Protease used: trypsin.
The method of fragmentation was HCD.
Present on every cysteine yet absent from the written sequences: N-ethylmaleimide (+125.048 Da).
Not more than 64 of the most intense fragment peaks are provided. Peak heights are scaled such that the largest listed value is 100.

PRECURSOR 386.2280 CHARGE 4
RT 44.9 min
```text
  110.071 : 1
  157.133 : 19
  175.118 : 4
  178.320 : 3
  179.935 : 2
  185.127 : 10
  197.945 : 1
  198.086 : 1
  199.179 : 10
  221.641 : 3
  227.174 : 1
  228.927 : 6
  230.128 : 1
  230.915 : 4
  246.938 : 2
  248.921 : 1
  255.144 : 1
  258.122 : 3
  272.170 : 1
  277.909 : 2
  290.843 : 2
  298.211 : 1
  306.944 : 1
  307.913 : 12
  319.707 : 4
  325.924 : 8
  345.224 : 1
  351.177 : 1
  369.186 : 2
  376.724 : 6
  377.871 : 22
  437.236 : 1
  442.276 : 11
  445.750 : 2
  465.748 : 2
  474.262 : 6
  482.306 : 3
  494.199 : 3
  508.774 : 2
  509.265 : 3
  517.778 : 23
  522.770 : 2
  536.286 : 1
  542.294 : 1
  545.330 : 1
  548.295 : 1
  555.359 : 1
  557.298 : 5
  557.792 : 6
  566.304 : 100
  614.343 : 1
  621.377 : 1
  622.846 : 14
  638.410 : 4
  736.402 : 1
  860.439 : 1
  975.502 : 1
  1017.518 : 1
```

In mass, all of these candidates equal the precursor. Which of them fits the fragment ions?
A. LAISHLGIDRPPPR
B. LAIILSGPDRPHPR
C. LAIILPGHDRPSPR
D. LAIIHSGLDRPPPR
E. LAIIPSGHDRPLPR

Candidate E. Counting the matched b and y ions gives 5 for A, 7 for B, 7 for C, 7 for D and 13 for E.

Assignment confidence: 99%
Explained peaks: [(566.30, "y10++"), (517.78, "y9++"), (377.87, "y10+++"), (157.13, "a2"), (622.85, "y11++"), (199.18, "int(II-CO)"), (185.13, "b2"), (474.26, "y8++"), (557.79, "y10-NH3++"), (557.30, "y10-H2O++"), (175.12, "y1"), (638.41, "y5"), (319.71, "y5++"), (482.31, "y4"), (494.20, "int(PSGHD)"), (509.27, "y9-NH3++"), (465.75, "y8-NH3++"), (369.19, "int(DRP)"), (445.75, "y7++"), (508.77, "y9-H2O++"), (227.17, "int(II)"), (255.14, "y2-NH3"), (298.21, "b3"), (1017.52, "y9-NH3"), (437.24, "y7-NH3++"), (621.38, "y5-NH3"), (110.07, "immonium H"), (272.17, "y2"), (736.40, "y6-NH3")]